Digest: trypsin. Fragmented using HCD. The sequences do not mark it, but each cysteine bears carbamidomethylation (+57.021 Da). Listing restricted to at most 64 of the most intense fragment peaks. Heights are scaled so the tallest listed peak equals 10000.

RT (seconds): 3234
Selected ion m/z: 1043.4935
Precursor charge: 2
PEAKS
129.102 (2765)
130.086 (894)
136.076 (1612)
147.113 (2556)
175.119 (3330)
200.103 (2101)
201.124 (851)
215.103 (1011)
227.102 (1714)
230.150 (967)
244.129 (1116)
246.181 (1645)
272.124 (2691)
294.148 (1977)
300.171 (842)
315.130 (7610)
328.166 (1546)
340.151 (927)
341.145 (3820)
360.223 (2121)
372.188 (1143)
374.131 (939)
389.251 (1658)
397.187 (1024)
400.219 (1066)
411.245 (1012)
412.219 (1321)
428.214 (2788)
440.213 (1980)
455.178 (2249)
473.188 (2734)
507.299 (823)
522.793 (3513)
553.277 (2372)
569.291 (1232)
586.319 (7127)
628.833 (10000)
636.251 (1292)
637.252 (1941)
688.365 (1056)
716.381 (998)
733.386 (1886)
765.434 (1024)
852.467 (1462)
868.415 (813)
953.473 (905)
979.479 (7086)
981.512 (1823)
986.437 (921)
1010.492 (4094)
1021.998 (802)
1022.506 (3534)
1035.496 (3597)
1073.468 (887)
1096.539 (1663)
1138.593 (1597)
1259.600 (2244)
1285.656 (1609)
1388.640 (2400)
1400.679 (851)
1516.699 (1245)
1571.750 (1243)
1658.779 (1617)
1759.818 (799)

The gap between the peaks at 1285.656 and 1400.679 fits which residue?
Peak-to-peak difference 115.023; matches aspartate (D), residue mass 115.027.

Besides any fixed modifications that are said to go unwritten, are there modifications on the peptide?
Yes. On the peptide: carbamylation on the N-terminus.

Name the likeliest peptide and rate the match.
(carb)-GVDLSGNDFKGGYFPENVK
Posterior probability: 0.99
Other contenders: none close

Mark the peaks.
315.130 = b(3), 586.319 = y(5), 1010.492 = y(9), 341.145 = int(PEN), 428.214 = b(4), 129.102 = y(1)-H2O, 147.113 = y(1), 360.223 = y(3), 200.103 = b(2), 440.213 = int(PENV), 733.386 = y(6), 246.181 = y(2), 1658.779 = y(15), 136.076 = imm(Y), 1285.656 = y(11), 1138.593 = y(10), 1571.750 = y(14), 569.291 = y(5)-NH3, 372.188 = int(LSGN), 400.219 = a(4), 374.131 = int(SGND), 953.473 = y(8), 130.086 = y(1)-NH3, 1400.679 = y(12)

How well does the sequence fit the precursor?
-3.8 ppm, based on a calculated m/z of 1043.4974.

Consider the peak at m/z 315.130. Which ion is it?
The annotation at m/z 315.130 is b(3), which stands for the first 3 residues (GVD), charge 1+.

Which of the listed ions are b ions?
b2, b3 and b4.